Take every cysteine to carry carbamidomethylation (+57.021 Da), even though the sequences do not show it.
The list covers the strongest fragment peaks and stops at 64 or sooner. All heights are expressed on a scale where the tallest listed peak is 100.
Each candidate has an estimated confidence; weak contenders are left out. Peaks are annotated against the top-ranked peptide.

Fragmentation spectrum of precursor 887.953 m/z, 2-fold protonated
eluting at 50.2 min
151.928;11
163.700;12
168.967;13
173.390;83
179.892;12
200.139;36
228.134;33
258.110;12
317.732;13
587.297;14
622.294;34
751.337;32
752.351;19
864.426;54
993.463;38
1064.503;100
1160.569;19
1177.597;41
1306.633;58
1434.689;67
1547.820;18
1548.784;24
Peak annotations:
622.294 y5
751.337 y6 +E
864.426 y7 +L
993.463 y8 +Q[Deamidated]
1064.503 y9 +A
1177.597 y10 +L
1306.633 y11 +E
1434.689 y12 +Q
228.134 b2 +NL
1160.569 y10-NH3
200.139 a2
258.110 int. QE
Ranking:
1. NLLQELAQ[Deamidated]LEGEFNR (0.99)
Explained intensity: 71%; Bond coverage: 9 of 14; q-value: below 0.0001; Protein: Cell wall synthesis protein Wag31 (divIVA, A0A0D8FTM7); Protein positions: 130-144; Species: Ferrimicrobium acidiphilum; Precursor neutral mass: 1773.891 Da; Residues whose order the peaks leave open: N1-L2, G11-R15

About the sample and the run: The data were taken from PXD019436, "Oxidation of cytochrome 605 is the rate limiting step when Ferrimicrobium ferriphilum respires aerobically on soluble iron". Source organism: Ferrimicrobium acidiphilum DSM 19497. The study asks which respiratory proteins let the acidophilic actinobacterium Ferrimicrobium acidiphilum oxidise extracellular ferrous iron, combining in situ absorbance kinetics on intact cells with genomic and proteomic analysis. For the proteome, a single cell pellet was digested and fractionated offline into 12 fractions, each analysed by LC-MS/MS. Experimental condition: run type: fraction series; strain: DSM 19497; material: cells; fraction: basic reverse phase fraction 10. Digestion of the proteins employed trypsin. Acquisition details: instrument Orbitrap Fusion, fragmentation HCD.